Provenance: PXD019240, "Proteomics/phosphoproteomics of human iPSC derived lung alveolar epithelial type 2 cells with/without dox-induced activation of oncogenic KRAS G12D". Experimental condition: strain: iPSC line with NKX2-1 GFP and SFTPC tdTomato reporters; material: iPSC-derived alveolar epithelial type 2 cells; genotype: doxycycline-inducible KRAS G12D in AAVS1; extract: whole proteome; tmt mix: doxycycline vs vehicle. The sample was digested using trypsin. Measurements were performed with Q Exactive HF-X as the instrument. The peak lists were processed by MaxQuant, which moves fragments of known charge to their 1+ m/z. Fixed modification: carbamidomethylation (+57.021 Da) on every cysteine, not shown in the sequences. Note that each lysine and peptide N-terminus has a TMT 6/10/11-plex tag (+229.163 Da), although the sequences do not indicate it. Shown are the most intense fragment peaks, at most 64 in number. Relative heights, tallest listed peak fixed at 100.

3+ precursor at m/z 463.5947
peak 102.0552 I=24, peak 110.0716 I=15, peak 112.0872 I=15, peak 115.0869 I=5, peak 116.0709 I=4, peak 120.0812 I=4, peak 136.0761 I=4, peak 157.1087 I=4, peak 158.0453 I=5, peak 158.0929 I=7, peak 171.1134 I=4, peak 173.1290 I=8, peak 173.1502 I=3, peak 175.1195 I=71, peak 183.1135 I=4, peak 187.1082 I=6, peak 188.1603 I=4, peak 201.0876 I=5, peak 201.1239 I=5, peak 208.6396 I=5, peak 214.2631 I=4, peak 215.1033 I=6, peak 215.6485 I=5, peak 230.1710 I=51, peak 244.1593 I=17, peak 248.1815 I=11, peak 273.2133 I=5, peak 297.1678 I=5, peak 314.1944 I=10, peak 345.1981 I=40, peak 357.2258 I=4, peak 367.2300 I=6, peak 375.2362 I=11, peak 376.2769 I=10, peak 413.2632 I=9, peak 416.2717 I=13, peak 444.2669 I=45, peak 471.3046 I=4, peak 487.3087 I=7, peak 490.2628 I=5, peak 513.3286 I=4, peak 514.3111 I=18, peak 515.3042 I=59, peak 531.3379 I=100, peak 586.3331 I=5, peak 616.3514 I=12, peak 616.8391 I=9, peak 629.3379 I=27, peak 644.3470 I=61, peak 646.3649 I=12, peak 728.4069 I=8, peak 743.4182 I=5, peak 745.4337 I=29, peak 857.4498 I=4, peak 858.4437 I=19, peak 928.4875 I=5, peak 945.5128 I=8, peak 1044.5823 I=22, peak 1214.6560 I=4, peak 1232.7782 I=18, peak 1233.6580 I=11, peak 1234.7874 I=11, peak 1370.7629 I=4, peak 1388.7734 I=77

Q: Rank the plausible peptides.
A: DVAEVDTVRR (0.99)

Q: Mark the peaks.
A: y4 = 531.3379; p = 1388.7734; y1 = 175.1195; b4 = 644.3470; b3 = 515.3042; intact tag = 230.1710; b2 = 444.2669; b1 = 345.1981; y6 = 745.4337; y5-NH3 = 629.3379; immonium E = 102.0552; y9 = 1044.5823; b6 = 858.4437; y4-NH3 = 514.3111; immonium R-NH3 = 112.0872; a2 = 416.2717; a4 = 616.3514; y5 = 646.3649; y2-NH3 = 314.1944; y3-NH3 = 413.2632; TV-CO internal = 173.1290; y6-NH3 = 728.4069; y8 = 945.5128; a3 = 487.3087; y1-NH3 = 158.0929; VD internal = 215.1033; VD-CO internal = 187.1082; b5 = 743.4182; y3^2+ = 215.6485; TV internal = 201.1239; y8-NH3 = 928.4875; AE internal = 201.0876; y4-H2O = 513.3286; TV-H2O internal = 183.1135; y7-NH3 = 857.4498; y1-H2O = 157.1087; b9 = 1214.6560; VA internal = 171.1134; TVR internal = 357.2258

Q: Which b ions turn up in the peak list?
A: b1, b2, b3, b4, b5, b6 and b9.